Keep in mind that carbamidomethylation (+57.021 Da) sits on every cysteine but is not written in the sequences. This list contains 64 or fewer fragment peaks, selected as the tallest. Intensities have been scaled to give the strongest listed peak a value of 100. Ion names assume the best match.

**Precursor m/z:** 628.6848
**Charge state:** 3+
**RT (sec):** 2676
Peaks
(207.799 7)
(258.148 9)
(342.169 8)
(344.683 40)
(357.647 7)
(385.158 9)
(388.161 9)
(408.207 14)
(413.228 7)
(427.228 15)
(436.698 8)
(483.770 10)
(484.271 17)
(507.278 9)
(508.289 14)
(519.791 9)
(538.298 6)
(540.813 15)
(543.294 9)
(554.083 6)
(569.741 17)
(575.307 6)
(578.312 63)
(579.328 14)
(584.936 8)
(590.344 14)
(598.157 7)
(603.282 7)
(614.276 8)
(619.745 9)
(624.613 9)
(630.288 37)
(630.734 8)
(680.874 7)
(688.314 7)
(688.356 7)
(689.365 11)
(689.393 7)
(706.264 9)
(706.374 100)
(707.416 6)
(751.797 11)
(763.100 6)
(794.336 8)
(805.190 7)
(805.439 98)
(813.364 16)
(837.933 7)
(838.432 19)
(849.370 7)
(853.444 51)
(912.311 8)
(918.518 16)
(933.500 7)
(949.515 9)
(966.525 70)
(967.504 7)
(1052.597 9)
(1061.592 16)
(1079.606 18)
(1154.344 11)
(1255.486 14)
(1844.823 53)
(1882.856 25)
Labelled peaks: y7-H2O++ 344.68; y4 408.21; b9++ 427.23; b10++ 483.77; y5 507.28; b6 538.30; y6 578.31; b14-NH3++ 680.87; y7-H2O 688.36; b14++ 689.39; y7 706.37; y8 805.44; b9 853.44; y9 918.52; b10-NH3 949.52; b10 966.53; b11-H2O 1061.59; b11 1079.61
What it could be:
1. KPAGPSVSELIVQAVSSSK [90%]
Modifications: none
Calculated monoisotopic mass: 1883.0364 Da
Error: -2.0 ppm
Bond coverage: 8 of 18
From protein: Histone H1.1 (H1-1, P43275)
Position in protein: 36-54
Organism: Mus musculus

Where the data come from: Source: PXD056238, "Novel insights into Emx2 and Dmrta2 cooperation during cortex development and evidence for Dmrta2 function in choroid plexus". The analysed material came from Mus musculus. Digestion protease: trypsin. Which instrument? timsTOF Pro.